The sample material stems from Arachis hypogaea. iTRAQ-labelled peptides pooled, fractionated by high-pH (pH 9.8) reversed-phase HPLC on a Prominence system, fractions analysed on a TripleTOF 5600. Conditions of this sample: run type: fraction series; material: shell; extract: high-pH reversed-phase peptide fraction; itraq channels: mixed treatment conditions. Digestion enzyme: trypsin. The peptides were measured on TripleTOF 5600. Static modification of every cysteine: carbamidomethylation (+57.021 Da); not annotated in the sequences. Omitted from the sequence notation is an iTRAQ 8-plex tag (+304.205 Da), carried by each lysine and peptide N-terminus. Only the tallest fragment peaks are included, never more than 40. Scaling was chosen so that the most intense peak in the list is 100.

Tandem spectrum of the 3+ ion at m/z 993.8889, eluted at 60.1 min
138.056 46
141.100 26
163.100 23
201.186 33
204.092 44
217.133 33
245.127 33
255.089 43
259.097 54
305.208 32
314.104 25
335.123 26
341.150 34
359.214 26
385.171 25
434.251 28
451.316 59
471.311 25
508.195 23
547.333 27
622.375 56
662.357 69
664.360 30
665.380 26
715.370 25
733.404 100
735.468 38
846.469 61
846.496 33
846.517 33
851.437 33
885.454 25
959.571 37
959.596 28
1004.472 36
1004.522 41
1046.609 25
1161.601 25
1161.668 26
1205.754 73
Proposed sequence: ELDALLSDESLANVPFLILGNK (99%)
Mods: only the fixed ones
Chemical formula: C121[13C]14H223N31[15N]2O41
Precursor error: -11.4 ppm
Explained intensity: 47%
Protein: small monomeric GTPase (Ahy_A01g001060, A0A445AWM0)
Position in protein: 109-130
Taxon: Arachis hypogaea
Neutral mass: 2978.645 Da
Marked peaks: 733.404: b4, 1205.754: y8, 662.357: b3, 451.316: y1, 622.375: y3, 735.468: y4, 959.571: b6, 846.496: b5, 217.133: int. PF-CO, 245.127: int. PF, 305.208: whole tag, 434.251: b1, 547.333: b2, 1161.601: b8, 1046.609: b7, 715.370: b4-H2O